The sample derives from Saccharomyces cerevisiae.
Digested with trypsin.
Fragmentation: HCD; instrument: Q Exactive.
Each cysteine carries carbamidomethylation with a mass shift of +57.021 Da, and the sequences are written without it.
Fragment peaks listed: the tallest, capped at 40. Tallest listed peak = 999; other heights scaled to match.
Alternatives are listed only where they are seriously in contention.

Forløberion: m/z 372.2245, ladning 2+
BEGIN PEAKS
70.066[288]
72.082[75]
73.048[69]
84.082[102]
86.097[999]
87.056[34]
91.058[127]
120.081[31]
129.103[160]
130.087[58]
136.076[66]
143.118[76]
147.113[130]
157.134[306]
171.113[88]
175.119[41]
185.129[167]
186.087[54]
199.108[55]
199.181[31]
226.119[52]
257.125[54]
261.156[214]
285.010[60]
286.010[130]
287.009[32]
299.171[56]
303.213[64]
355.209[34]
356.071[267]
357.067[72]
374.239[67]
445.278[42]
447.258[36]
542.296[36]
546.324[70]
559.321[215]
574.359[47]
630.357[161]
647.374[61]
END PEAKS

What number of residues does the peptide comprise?
Length: 7 residues.

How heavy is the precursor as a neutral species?
742.434 Da. Working: subtract the proton mass 1.00728 from the m/z, then multiply by 2.

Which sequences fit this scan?
LANAINK
How sure: 99%

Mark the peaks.
84.08 = Imm-K-17, 86.10 = Imm-L/I, 87.06 = Imm-N, 129.10 = y1-18, 130.09 = y1-17, 147.11 = y1, 157.13 = a2, 185.13 = b2, 186.09 = internal AN, 257.13 = internal ANA, 261.16 = y2, 299.17 = b3, 374.24 = y3, 445.28 = y4, 542.30 = y5-17, 559.32 = y5, 630.36 = y6

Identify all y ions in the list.
y1, y2, y3, y4, y5 and y6.

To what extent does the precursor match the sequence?
The error is +1.0 ppm relative to the theoretical m/z of 372.2241.

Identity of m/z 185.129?
The annotation at m/z 185.129 is b2, which stands for the first 2 residues (LA), charge 1+.

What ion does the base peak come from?
The signal at m/z 86.097 is annotated Imm-L/I: the immonium ion of leucine or isoleucine.